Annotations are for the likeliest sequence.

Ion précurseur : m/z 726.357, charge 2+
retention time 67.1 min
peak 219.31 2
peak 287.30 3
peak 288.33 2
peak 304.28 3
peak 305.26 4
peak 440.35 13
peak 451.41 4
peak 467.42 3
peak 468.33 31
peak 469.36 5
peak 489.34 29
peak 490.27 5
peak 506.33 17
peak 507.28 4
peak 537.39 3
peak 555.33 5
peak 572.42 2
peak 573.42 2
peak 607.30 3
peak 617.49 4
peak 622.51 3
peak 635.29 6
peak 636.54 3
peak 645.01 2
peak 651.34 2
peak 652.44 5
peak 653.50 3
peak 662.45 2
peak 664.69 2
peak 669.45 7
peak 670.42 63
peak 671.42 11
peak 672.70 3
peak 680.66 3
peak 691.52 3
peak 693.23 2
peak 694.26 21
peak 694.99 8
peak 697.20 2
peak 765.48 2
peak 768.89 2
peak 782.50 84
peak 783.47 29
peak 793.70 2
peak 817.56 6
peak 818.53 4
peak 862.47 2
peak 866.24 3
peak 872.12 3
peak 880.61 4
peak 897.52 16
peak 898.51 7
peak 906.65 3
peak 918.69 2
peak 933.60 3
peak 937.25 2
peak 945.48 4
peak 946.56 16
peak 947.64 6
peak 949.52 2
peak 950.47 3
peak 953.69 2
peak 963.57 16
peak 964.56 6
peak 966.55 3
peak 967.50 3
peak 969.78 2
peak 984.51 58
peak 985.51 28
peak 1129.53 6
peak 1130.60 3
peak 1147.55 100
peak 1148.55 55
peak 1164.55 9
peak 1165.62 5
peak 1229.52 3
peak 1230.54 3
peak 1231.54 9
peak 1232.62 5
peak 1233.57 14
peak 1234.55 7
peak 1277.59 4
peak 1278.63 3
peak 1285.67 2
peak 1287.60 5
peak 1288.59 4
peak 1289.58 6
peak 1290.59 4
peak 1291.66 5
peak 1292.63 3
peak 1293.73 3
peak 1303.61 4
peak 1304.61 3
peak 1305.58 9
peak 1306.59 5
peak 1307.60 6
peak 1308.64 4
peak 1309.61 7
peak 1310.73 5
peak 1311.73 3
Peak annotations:
440.35 a(1)
468.33 b(1)
469.36 b(1)+i
489.34 y(3)-NH3
490.27 y(3)-NH3+i
506.33 y(3)
507.28 y(3)+i
537.39 b(2)-H2O
555.33 b(2)
635.29 y(4)
652.44 b(3)-H2O
670.42 b(3)
671.42 b(3)+i
782.50 y(5)
783.47 y(5)+i
817.56 b(4)
897.52 y(6)
898.51 y(6)+i
946.56 b(5)
947.64 b(5)+i
966.55 y(7)-H2O
984.51 y(7)
985.51 y(7)+i
1164.55 b(6)
1165.62 b(6)+i
1277.59 b(7)
1278.63 b(7)+i
Suggested sequence: [iTRAQ8plex]-YSDFEW[Dioxidation]LR (90%)
Monoisotopic mass: 1450.7035 Da; Bond coverage: 7 of 7; Protein match: Sorting nexin-3 (Snx3, Q5U211); Position in protein: 71-78; Measured neutral mass: 1450.699 Da; Order not shown by the fragments: none

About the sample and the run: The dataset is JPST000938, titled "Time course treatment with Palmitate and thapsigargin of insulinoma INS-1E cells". The sample under study is from Rattus rattus. Experimental condition: material: INS-1E insulinoma cells; strain: INS-1E. Protein digestion was performed with trypsin. Precursors were fragmented using CID; instrument: LTQ Orbitrap Velos. Fragments were measured at unit resolution, so match them within 0.5 m/z.